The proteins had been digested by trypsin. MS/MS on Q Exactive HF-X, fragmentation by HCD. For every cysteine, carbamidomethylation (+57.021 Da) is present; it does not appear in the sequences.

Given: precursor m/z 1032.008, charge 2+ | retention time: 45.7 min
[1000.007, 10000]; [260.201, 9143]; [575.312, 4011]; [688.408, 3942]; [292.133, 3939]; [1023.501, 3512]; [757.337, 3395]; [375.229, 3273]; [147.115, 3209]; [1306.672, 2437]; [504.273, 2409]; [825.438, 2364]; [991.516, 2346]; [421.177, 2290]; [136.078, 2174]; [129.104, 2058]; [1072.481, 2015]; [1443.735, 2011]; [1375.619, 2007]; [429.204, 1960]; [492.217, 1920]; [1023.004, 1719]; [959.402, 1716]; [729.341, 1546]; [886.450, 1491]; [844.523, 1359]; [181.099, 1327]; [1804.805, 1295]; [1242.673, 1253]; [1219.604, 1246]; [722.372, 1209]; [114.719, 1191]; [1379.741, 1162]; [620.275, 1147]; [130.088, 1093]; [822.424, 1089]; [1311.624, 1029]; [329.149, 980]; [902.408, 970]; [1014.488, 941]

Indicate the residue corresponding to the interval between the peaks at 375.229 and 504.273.
They sit 129.044 apart, and that matches glutamate (E) (residue mass 129.043).

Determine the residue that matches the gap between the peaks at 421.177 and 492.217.
A difference of 71.040 is observed; it matches alanine (A), residue mass 71.037.

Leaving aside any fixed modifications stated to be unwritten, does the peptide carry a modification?
Yes. On the peptide: oxidation on M10.

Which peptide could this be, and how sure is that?
YQEAQHSDIM(ox)GVLAEDIK
Est. probability: 0.99

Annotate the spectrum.
* 1000.007 = precursor-64^2
* 260.201 = y2
* 575.312 = y5
* 292.133 = b2
* 1023.501 = precursor-17^2
* 757.337 = b6
* 375.229 = y3
* 147.115 = y1
* 1306.672 = y12
* 504.273 = y4
* 421.177 = b3
* 136.078 = Y immonium
* 129.104 = y1-18
* 1072.481 = b9
* 1443.735 = y13
* 1375.619 = b12
* 429.204 = internal LAED
* 492.217 = b4
* 1023.004 = precursor-18^2
* 959.402 = b8
* 729.341 = a6
* 886.450 = y16^2
* 1242.673 = y12-64
* 722.372 = y13^2
* 1379.741 = y13-64
* 620.275 = b5
* 130.088 = y1-17
* 329.149 = internal QEA
* 902.408 = b16^2

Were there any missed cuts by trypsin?
No missed sites.

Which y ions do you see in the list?
y1, y2, y3, y4, y5, y12, y13 and y16.